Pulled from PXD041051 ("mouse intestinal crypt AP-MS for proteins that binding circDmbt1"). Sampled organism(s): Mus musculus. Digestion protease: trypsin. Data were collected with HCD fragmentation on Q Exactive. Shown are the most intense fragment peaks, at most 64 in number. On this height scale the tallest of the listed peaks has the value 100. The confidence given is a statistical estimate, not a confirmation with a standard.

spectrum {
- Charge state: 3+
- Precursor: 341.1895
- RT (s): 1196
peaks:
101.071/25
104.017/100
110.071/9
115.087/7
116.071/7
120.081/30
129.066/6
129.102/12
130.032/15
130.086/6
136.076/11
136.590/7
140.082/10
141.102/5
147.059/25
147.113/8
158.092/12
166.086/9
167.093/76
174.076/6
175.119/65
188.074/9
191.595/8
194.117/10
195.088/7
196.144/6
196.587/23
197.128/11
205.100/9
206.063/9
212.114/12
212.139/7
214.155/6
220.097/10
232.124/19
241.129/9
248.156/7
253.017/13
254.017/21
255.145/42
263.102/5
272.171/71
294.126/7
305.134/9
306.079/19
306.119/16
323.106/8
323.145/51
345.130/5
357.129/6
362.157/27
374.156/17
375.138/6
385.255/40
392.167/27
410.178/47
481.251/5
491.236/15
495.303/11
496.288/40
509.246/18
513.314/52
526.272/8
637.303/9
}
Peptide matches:
1. (cam)-HQSVQLPR [low]
2. H(cam)QSVQLPR [very low]
These differ only in where the modification sits.
Protein: Polypyrimidine tract-binding protein 1 (Ptbp1, P17225)
Location: 435-442
Taxon: Mus musculus
What each peak is, assuming the first:
m/z 175.119: y(1)
m/z 272.171: y(2)
m/z 136.590: y(2)²⁺
m/z 385.255: y(3)
m/z 513.314: y(4)
m/z 195.088: b(1)
m/z 323.145: b(2)
m/z 410.178: b(3)
m/z 509.246: b(4)
m/z 637.303: b(5)
m/z 158.092: y(1)-NH3
m/z 255.145: y(2)-NH3
m/z 495.303: y(4)-H2O
m/z 496.288: y(4)-NH3
m/z 305.134: b(2)-H2O
m/z 306.119: b(2)-NH3
m/z 392.167: b(3)-H2O
m/z 196.587: b(3)-H2O²⁺
m/z 491.236: b(4)-H2O
m/z 167.093: a(1)
m/z 481.251: a(4)
m/z 101.071: immonium Q
m/z 110.071: immonium H